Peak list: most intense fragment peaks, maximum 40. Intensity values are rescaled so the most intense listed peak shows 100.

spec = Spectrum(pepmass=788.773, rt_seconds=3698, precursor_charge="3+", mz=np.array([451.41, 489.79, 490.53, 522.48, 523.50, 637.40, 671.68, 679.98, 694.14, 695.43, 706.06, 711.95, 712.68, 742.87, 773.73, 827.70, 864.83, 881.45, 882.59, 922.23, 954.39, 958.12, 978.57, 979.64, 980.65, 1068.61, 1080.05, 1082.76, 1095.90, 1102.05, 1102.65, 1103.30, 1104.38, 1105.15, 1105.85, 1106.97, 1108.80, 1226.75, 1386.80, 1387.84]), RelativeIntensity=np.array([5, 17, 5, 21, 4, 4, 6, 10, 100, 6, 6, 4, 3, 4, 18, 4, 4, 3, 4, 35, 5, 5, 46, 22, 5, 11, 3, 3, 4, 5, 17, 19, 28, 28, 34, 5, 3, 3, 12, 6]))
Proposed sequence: [+304.2071]-S[+27.9949]YENQK[+304.2071]PPFDAK[+304.2071], fairly high
Modifications: a TMTpro tag on the N-terminus, formylation on S1, a TMTpro tag on K6 and a TMTpro tag on K12
Theoretical neutral mass: 2363.2943 Da
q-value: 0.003
Protein match: NADPH--cytochrome P450 reductase (Por, P37040)
Precursor neutral mass: 2363.297 Da
Residues whose order the peaks leave open: S1-Q5, P8-F9
Peaks accounted for:
- y1, 451.41
- y6(2+), 489.79
- y2, 522.48
- y2+i, 523.50
- y3, 637.40
- b6(2+), 694.14
- y7(2+), 706.06
- b9(2+), 864.83
- y5, 881.45
- y10-18(2+), 882.59
- b10(2+), 922.23
- b5, 954.39
- y6, 978.57
- y6+i, 979.64
- b6, 1386.80
- b6+i, 1387.84

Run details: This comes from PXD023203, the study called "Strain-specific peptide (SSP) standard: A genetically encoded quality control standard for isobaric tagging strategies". The analysed material came from Mus musculus. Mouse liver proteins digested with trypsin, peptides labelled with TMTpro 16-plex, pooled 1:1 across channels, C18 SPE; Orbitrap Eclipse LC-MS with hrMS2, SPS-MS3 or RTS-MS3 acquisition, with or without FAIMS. The sample: material: liver; mixed channels: liver from 8 mouse strains (129S1/SvImJ, A/J, C57BL/6J, CAST/EiJ, NOD/ShiLtJ, NZO/HlLtJ, PWK/PhJ, WSB/EiJ). Enzyme: trypsin. Setup: Orbitrap Eclipse, CID. Expect fragment mass errors of up to 0.5 m/z.